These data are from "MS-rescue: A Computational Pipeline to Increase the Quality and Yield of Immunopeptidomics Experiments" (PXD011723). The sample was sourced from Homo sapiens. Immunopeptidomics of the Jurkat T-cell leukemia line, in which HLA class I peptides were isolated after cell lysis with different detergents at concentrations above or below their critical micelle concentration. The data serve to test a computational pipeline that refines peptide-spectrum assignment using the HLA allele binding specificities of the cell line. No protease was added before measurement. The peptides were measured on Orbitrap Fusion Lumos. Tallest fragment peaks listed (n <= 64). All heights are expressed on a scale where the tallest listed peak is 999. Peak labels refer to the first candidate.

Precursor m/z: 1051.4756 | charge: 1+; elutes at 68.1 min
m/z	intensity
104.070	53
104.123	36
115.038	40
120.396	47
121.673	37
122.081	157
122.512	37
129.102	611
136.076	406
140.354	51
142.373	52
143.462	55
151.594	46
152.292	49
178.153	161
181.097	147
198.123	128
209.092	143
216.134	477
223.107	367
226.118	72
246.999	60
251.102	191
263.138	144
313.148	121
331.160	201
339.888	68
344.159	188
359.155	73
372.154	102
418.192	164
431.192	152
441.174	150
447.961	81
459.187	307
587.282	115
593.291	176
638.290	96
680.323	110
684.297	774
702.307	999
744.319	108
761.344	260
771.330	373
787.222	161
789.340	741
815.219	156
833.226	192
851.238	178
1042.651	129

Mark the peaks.
263.138 (y2 +PF), 593.291 (y5 +KDS), 680.323 (y6 +S), 209.092 (b2 +[Gln->pyro-Glu]-QP), 372.154 (b3 +Y), 459.187 (b4 +S), 587.282 (b5 +K), 702.307 (b6 +D), 789.340 (b7 +S), 441.174 (b4-H2O), 684.297 (b6-H2O), 771.330 (b7-H2O), 181.097 (a2), 344.159 (a3), 431.192 (a4), 761.344 (a7), 198.123 (internal SK-H2O), 216.134 (internal SK), 223.107 (internal YS-CO), 251.102 (internal YS), 313.148 (internal SKD-H2O), 331.160 (internal SKD), 418.192 (internal SKDS), 136.076 (Y immonium)

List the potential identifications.
[Gln->pyro-Glu]-QPYSKDSPF [0.99]